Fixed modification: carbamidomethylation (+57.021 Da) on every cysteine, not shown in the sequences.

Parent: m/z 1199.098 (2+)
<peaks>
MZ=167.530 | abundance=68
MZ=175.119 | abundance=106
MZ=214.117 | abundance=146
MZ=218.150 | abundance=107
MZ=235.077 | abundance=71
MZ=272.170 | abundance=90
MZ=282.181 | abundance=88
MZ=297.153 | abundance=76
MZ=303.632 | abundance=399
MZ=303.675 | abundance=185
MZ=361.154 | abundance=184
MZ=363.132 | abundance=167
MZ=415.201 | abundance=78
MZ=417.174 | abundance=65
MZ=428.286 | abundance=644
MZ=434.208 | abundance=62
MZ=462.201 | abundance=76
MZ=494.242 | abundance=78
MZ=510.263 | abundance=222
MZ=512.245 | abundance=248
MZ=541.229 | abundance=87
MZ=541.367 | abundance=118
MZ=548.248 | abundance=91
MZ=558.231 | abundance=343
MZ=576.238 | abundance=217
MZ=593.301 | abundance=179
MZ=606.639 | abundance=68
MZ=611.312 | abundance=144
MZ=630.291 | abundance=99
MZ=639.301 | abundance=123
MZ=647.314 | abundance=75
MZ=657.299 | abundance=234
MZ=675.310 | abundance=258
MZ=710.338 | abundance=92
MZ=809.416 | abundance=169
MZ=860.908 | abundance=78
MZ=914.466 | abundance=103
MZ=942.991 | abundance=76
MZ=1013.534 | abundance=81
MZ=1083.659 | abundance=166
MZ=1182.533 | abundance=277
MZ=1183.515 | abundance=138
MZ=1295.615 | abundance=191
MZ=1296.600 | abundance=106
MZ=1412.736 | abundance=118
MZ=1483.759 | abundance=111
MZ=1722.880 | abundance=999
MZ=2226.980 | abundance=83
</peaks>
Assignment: GGVM[+15.9949]SGAVPAAAAQEAVEEDIPIAK
Match confidence: strong
Theoretical neutral mass: 2396.1893 Da; Intensity explained: 64%; Bonds covered: 11 of 24; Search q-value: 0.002; Measured neutral mass: 2396.181 Da; Residues whose order the peaks leave open: G1-V3, S5-A7, P9-A11, A13-A16, E18-D20, P22-I23, A24-K25
Marked peaks: [(214.12, "b3"), (218.15, "y2"), (282.18, "internal-PIA"), (297.15, "b4-CH4SO"), (361.15, "b4"), (363.13, "internal-M[+15.9949]SGA"), (428.29, "y4"), (510.26, "internal-PAAAAQ"), (512.25, "b7-CH4SO"), (541.37, "y5"), (548.25, "a7"), (558.23, "b7-H2O"), (576.24, "b7"), (611.31, "b8-CH4SO"), (647.31, "a8"), (657.30, "b8-H2O"), (675.31, "b8"), (914.47, "y8"), (1013.53, "y9"), (1295.62, "b15-H2O"), (1296.60, "b15-NH3"), (1412.74, "y13"), (1483.76, "y14"), (1722.88, "y17")]

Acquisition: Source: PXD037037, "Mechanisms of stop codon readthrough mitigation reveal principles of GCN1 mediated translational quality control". The study's record names Caenorhabditis elegans and Homo sapiens. Proteins were subjected to digestion with trypsin. Acquisition details: instrument Q Exactive HF, fragmentation HCD.